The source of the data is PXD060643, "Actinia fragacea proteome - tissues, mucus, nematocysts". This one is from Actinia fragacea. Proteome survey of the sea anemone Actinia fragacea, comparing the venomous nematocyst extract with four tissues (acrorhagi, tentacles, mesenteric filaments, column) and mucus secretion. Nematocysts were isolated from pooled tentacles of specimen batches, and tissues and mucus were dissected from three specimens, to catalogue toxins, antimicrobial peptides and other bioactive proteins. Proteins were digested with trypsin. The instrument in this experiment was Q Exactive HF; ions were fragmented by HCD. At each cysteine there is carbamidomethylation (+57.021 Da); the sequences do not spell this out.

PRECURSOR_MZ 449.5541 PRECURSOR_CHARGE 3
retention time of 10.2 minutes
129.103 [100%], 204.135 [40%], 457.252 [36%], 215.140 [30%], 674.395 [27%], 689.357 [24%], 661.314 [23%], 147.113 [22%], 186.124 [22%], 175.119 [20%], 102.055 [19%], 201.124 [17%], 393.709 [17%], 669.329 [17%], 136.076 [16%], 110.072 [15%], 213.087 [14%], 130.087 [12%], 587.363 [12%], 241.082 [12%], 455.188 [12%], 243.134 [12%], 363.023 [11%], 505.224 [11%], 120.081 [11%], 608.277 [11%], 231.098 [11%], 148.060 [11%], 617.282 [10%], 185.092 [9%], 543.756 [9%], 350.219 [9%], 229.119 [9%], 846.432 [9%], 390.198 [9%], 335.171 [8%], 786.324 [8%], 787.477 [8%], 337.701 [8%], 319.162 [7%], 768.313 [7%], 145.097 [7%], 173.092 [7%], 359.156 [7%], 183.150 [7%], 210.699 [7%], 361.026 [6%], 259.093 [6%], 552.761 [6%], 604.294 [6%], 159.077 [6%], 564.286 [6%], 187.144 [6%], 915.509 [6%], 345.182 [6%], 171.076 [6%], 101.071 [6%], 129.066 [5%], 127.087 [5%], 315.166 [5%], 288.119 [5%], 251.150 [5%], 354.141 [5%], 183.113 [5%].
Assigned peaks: 147.113 is y1+ +K | 204.135 is y2+ +G | 319.162 is y3+ +D | 390.198 is y4+ +A | 505.224 is y5+ +D | 604.294 is y6+ +V | 661.314 is y7+ +G | 846.432 is y9+ +GK | 552.761 is y11++ +EE | 617.282 is y12++ +E | 243.134 is b2+ +IE | 129.103 is y1-H2O+ | 130.087 is y1-NH3+ | 186.124 is y2-H2O+ | 543.756 is y11-H2O++ | 608.277 is y12-H2O++ | 215.140 is a2+ | 315.166 is int(EGK) | 102.055 is imm(E)
Peptide: IEEEGKGVDADGK (confidence 99%)
Calculated mass: 1345.6361 Da; Precursor mass error: +3.2 ppm; Matched intensity: 44%; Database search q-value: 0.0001; From protein: Phosphoglycerate kinase (LOC116299999, A0A6P8IBD6); Neutral mass: 1345.640 Da